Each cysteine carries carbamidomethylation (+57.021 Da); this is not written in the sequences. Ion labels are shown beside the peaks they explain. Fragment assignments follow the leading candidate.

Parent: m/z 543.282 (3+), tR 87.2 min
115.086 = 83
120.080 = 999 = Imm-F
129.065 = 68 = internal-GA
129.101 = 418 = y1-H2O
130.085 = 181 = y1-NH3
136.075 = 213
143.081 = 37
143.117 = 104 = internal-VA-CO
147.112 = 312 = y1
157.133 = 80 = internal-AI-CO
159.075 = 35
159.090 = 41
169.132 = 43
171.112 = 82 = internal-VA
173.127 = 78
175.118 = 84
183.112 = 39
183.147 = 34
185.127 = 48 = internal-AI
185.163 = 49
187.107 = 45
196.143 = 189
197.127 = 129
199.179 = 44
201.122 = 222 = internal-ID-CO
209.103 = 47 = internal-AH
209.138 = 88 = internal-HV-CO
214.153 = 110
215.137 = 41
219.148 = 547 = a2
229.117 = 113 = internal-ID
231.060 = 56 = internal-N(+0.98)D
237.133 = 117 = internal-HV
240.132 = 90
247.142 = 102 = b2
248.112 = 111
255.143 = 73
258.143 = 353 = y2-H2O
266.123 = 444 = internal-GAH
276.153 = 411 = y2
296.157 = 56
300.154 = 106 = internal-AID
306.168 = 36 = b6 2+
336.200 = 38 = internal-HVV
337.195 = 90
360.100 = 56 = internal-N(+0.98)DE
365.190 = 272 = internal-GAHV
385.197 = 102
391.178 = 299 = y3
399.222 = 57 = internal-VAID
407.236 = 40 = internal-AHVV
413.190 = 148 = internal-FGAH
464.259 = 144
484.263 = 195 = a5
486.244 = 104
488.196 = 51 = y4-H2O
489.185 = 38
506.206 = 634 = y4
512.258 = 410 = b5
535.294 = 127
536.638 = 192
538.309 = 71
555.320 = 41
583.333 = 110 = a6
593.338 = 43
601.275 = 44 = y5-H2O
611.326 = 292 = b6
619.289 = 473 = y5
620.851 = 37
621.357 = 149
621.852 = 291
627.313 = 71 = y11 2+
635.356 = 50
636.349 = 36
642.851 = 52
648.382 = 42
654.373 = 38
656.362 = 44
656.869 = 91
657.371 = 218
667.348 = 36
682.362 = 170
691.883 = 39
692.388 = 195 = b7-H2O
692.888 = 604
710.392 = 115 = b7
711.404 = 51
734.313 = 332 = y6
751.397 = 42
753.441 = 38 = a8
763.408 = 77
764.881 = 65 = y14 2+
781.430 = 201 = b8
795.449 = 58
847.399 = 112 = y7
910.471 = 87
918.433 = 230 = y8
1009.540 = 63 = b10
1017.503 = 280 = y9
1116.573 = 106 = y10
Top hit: VFGAHVVAIDIN(+0.98)DEK
Match probability: 99%
Elemental formula: C73H114N18O24
Calculated monoisotopic mass: 1626.8253 Da
Intensity explained: 67%
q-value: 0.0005
Stretches of unproven order: G3-A4

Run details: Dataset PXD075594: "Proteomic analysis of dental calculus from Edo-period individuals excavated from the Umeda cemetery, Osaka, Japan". Conditions of this sample: organism: Homo sapiens; material: dental calculus (archaeological). Proteolysis: trypsin. Instrument: Q Exactive Plus; fragmentation: HCD.